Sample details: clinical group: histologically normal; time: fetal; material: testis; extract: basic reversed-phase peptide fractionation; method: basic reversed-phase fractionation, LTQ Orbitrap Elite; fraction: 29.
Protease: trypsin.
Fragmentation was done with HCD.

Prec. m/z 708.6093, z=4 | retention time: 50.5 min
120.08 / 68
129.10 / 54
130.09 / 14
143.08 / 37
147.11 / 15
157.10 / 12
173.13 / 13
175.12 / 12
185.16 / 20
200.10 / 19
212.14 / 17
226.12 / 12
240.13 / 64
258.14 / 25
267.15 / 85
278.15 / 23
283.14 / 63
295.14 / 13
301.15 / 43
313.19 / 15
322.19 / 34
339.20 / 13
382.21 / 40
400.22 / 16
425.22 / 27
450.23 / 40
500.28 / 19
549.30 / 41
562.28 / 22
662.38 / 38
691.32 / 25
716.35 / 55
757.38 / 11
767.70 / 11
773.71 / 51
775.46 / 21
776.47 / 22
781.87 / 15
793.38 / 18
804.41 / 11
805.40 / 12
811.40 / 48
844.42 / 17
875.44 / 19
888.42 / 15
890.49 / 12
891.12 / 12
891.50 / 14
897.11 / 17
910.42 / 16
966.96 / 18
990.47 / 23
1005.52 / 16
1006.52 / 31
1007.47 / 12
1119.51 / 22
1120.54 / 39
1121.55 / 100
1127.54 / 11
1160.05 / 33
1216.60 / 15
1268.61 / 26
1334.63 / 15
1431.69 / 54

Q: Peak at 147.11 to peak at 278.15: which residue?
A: For a gap of 131.04, the match is methionine (M), with residue mass 131.04.

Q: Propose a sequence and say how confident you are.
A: (carb)-VGTVIGSNKLEQMPSKEDAIEHFMK
Chance of being right: 99%
Close rivals: nothing close

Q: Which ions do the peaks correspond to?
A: {"120.08": "Imm-F", "129.10": "y1-H2O", "130.09": "y1-NH3", "143.08": "b1", "147.11": "y1", "200.10": "b2", "240.13": "internal KE-H2O", "258.14": "internal KE", "278.15": "y2", "283.14": "b3-H2O", "301.15": "b3", "313.19": "internal PSK", "382.21": "b4-H2O", "400.22": "b4", "425.22": "y3", "562.28": "y4", "691.32": "y5", "716.35": "y12++", "757.38": "b21+++", "773.71": "y20+++", "781.87": "y13++", "804.41": "y6", "811.40": "y21+++", "844.42": "y22+++", "875.44": "y7", "897.11": "y24+++", "910.42": "y15++", "966.96": "y16++", "990.47": "y8", "1119.51": "y9", "1160.05": "y20++", "1216.60": "y21++", "1334.63": "y11", "1431.69": "y12"}

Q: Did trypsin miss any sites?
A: Yes, 2: after K9 and K16.